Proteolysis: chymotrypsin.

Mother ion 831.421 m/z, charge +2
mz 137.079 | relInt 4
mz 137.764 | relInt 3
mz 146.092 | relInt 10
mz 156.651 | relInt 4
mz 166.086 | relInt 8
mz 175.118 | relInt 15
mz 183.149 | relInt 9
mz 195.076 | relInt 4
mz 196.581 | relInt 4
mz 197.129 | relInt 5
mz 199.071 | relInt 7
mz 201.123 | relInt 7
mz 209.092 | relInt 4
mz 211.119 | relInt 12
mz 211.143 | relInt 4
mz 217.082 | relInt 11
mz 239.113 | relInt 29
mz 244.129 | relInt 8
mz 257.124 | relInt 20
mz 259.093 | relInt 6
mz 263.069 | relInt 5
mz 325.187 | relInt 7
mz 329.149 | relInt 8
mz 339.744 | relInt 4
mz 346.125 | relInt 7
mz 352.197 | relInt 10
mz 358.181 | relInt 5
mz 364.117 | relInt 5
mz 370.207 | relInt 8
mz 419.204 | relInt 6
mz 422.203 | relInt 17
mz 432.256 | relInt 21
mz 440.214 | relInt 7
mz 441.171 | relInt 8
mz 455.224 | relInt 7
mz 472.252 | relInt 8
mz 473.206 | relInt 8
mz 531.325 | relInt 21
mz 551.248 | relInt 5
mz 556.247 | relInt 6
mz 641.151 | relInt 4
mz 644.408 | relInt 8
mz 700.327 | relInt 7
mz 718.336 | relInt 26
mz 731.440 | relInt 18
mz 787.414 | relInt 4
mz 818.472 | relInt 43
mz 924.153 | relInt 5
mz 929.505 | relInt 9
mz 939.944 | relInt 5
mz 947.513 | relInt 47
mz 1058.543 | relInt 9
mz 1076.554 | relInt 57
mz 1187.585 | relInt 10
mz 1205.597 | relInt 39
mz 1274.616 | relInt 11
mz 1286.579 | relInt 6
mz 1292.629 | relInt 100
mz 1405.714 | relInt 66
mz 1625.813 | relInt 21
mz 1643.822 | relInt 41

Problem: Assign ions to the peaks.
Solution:
- y1 +R, 175.118
- y4 +GTV, 432.256
- y5 +V, 531.325
- y6 +I, 644.408
- y7 +S, 731.440
- y8 +S, 818.472
- y9 +E, 947.513
- y10 +E, 1076.554
- y11 +E, 1205.597
- y12 +S, 1292.629
- y13 +L, 1405.714
- b2 +QQ, 257.124
- b3 +L, 370.207
- y9-H2O, 929.505
- y10-H2O, 1058.543
- y11-H2O, 1187.585
- y12-H2O, 1274.616
- b2-H2O, 239.113
- b3-H2O, 352.197
- b4-NH3, 440.214
- SE-H2O internal, 199.071
- LS internal, 201.123
- SE internal, 217.082
- EE internal, 259.093
- SEE internal, 346.125

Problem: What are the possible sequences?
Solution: QQLSEEESSIVGTVR (very strong, 99%)

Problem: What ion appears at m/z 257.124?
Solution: The signal at m/z 257.124 is annotated b2: the first 2 residues (QQ), charge 1+.

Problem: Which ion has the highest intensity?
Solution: Peak m/z 1292.629 -> y12: the last 12 residues (SEEESSIVGTVR), charge 1+.